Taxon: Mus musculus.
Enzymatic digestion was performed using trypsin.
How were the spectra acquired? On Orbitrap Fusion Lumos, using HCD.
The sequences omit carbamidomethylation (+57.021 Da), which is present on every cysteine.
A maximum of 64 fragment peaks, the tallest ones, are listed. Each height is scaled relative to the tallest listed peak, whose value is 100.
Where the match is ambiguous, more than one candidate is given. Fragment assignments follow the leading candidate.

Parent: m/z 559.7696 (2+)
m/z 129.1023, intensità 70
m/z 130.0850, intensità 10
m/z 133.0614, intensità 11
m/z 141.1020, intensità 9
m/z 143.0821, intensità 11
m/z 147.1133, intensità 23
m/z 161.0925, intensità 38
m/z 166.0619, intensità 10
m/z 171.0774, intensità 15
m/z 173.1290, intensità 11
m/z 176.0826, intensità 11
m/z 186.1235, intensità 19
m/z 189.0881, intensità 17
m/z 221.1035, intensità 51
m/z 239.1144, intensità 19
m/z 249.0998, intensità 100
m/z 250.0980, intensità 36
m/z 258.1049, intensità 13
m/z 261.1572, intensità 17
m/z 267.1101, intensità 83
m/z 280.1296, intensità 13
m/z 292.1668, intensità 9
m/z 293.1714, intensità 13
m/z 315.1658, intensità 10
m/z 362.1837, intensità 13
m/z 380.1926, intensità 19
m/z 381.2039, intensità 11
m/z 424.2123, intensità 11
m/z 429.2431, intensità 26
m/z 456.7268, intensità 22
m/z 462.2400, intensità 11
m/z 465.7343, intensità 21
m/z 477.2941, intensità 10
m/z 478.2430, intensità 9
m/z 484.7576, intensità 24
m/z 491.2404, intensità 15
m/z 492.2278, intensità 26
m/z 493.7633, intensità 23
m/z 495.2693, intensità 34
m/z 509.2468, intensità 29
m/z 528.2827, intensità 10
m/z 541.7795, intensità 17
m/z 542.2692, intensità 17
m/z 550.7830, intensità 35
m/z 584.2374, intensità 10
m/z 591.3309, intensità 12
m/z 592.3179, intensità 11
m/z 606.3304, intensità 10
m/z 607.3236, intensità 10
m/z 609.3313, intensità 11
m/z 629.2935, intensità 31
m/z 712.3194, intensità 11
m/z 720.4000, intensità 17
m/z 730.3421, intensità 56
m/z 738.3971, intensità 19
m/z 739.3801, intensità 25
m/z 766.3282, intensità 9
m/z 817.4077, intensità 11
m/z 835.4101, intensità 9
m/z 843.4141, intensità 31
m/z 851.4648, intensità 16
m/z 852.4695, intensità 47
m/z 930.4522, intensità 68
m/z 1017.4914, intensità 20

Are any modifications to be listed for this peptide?
No modification to report.

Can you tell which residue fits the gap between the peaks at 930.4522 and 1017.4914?
Taking the difference yields 87.0392, in agreement with serine (S), residue mass 87.0320.

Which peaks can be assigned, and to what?
147.1133: y1 +K
492.2278: y4 +SEE
629.2935: y5 +H
730.3421: y6 +T
843.4141: y7 +L
930.4522: y8 +S
465.7343: y8^2
1017.4914: y9 +S
509.2468: y9^2
189.0881: b2 +TS
129.1023: y1-18
130.0850: y1-17
712.3194: y6-18
456.7268: y8-18^2
171.0774: b2-18
258.1049: b3-18
161.0925: a2

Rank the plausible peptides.
TSSLTHSEEK
Estimated confidence: almost certain, 99%
Alternatives: none

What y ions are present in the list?
y1, y4, y5, y6, y7, y8 and y9.

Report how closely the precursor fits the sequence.
Referenced to the computed m/z of 559.7698, the error is -0.4 ppm.

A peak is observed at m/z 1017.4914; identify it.
Peak m/z 1017.4914 -> y9: the last 9 residues (SSLTHSEEK), charge 1+.